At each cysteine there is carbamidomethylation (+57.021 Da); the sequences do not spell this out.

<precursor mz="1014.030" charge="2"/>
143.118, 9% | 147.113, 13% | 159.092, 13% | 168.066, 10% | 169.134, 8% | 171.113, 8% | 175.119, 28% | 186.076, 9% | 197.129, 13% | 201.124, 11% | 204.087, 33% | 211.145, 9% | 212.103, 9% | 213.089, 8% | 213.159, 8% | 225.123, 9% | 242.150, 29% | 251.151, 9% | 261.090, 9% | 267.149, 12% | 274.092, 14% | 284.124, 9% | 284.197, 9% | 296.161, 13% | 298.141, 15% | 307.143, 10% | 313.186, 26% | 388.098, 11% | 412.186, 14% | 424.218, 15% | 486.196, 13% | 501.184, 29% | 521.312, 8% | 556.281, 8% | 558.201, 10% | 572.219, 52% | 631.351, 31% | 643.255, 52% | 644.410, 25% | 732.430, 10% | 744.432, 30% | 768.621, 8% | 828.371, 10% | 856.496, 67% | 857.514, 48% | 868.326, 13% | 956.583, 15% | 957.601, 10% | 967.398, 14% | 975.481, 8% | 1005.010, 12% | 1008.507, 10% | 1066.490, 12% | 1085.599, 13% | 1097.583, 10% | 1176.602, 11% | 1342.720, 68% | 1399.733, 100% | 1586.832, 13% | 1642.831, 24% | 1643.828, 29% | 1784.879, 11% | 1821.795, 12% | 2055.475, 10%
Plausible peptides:
#1 QLAAGWGPCEVLLSNALAR as its M+1 isotope	0.90
Modified residues: only the fixed ones | Molecular formula: C89H144N26O26S | Theoretical neutral mass: 2025.0466 Da | Matched intensity: 42% | From protein: Lysosomal alpha-mannosidase (MAN2B1, O00754) | Position in protein: 464-482 | Taxon: Homo sapiens
Fragment assignments: 1399.733 y13, 1342.720 y12, 857.514 y8, 631.351 y6, 744.432 y7, 242.150 b2, 1643.828 y15 iso1, 175.119 y1, 313.186 b3, 1642.831 y15, 956.583 y9, 424.218 b5-NH3, 296.161 b3-NH3, 159.092 imm(W), 1005.010 prec-NH3^2+, 1784.879 y17, 225.123 b2-NH3

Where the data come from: The sample was obtained from Homo sapiens. Recorded for this sample: material: colon mucosa biopsy (sigmoid); clinical group: healthy control; method: nanoLC C18, Q Exactive Plus, positive DDA, label-free. Peptides were generated by digestion with trypsin. The fragments were produced by HCD.